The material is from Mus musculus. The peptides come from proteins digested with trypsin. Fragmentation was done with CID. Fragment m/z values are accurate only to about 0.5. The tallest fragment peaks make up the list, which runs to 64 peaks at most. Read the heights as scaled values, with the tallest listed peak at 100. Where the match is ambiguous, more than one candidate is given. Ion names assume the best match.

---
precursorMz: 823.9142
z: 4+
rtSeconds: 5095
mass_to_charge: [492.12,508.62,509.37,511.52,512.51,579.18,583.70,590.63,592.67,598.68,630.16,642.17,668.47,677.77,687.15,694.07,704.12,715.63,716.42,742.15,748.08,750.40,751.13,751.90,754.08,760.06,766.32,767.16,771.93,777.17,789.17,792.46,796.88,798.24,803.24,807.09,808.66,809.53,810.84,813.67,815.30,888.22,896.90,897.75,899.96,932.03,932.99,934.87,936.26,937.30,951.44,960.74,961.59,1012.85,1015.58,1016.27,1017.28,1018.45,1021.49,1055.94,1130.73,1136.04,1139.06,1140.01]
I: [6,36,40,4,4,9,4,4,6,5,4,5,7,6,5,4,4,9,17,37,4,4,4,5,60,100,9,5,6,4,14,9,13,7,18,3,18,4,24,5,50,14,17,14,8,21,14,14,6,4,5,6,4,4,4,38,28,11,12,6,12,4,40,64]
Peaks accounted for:
m/z 492.12: y4
m/z 579.18: y5 +S
m/z 1016.27: y9
m/z 766.32: y12(2+) +TGK[+229.1629]
m/z 896.90: y14(2+) +FN
m/z 932.03: b14(2+)
m/z 1139.06: b16(2+) +GK[+229.1629]
m/z 815.30: b12-H2O(2+)
m/z 1017.28: y9 M+1
Possible sequences:
1) [+229.1629]-LEGIFFSC[+57.0215]STEFNTGK[+229.1629]PPQDSPYGR (0.99)
Modified residues: a TMT 6/10/11-plex tag on the N-terminus, carbamidomethylation on C8 and a TMT 6/10/11-plex tag on K16; Theoretical neutral mass: 3291.6276 Da; Error: +0.0 ppm; Explained intensity: 23%; Bonds covered: 6 of 24; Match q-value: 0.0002; From protein: Phytanoyl-CoA hydroxylase-interacting protein-like (Phyhipl, Q8BGT8); Precursor neutral mass: 3291.628 Da; Order not fixed by the main ion series: L1-E11, F12-N13, G15-K16, P17-D20, P22-R25